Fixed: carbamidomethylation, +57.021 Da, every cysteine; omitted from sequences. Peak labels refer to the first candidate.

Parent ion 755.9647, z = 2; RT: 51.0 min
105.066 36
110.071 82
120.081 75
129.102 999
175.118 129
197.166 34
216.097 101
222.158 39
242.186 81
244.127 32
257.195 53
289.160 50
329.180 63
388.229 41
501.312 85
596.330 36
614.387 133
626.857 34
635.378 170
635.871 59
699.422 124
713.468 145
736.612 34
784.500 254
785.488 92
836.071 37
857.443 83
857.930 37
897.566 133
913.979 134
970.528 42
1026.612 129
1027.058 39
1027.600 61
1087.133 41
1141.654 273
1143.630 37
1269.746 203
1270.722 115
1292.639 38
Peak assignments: 175.118 y1, 242.186 b2, 244.127 KD internal, 257.195 KK internal, 289.160 y2, 388.229 y3, 501.312 y4, 596.330 b5-H2O, 614.387 y5, 626.857 y11-NH3++, 635.378 y11++, 699.422 y12++, 713.468 y6, 784.500 y7, 1026.612 y9, 1141.654 y10, 1269.746 y11
Ranked matches:
* IKKDELAVLLVNR [0.99]
PTMs: none
Calculated monoisotopic mass: 1509.9243 Da
Mass error: -6.2 ppm
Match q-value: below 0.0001
Protein match: Putative periplasmic serine endoprotease DegP-like (htrA, A0A0K2GGK4)
Position in protein: 480-492
Taxon: Nitrospira moscoviensis
Residues whose order the peaks leave open: E5-L6

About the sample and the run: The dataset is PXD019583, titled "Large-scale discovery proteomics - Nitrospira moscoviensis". Material from Nitrospira moscoviensis was analysed. Sample conditions: run type: fraction series; strain: M-1; genome: NZ_CP011801.1; material: cells; medium: NOB mineral salts medium with nitrite; setting: membrane bioreactor, steady state; extract: soluble protein fraction, high pH reversed-phase fractionated; fraction: high pH fraction 6. Proteins were cut into peptides with trypsin. MS/MS acquired on Q Exactive.